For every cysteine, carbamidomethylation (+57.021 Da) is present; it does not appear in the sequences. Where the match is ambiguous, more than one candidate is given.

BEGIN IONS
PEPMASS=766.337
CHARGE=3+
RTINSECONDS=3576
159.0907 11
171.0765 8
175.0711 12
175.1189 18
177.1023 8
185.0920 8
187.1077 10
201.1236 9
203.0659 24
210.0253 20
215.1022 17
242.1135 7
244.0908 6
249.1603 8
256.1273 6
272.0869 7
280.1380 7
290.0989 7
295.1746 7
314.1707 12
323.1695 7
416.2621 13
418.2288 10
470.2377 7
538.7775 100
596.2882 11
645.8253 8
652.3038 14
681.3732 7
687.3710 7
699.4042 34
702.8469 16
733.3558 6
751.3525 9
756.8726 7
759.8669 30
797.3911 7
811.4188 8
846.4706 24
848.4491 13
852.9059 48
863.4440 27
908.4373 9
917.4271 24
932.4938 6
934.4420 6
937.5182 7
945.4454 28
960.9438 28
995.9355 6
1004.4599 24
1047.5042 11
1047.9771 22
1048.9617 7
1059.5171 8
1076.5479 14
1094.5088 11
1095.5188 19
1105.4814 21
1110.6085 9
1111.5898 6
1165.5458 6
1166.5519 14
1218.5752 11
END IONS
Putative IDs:
  SDSSSEWNNVDPYERDQLR (prob. 99%)
Mods: none; Chemical formula: C95H141N29O38; Calculated mass: 2295.9992 Da; Matched intensity: 53%; Cleavages seen: 13 of 18; Order not fixed by the main ion series: P12-D16, Q17-L18
Annotated peaks: 159.09 = imm W | 175.07 = a2 | 175.12 = y1 | 187.11 = internal-VD-CO | 203.07 = b2 | 215.10 = internal-VD | 244.09 = internal-DQ | 272.09 = b3-H2O | 290.10 = b3 | 416.26 = y3 | 538.78 = y8++ | 596.29 = y9++ | 645.83 = y10++ | 702.85 = y11++ | 751.35 = y12-NH3++ | 759.87 = y12++ | 852.91 = y13++ | 917.43 = y14++ | 960.94 = y15++ | 1004.46 = y16++ | 1047.98 = y17++ | 1059.52 = y8-NH3 | 1076.55 = y8 | 1105.48 = y18++

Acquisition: Material from Homo sapiens was analysed. Recorded for this sample: material: lung tissue; clinical group: adjacent non-malignant lung tissue; method: nanoLC-MS/MS, Q Exactive Plus, data-dependent, label-free. Note that fragmentation was by HCD.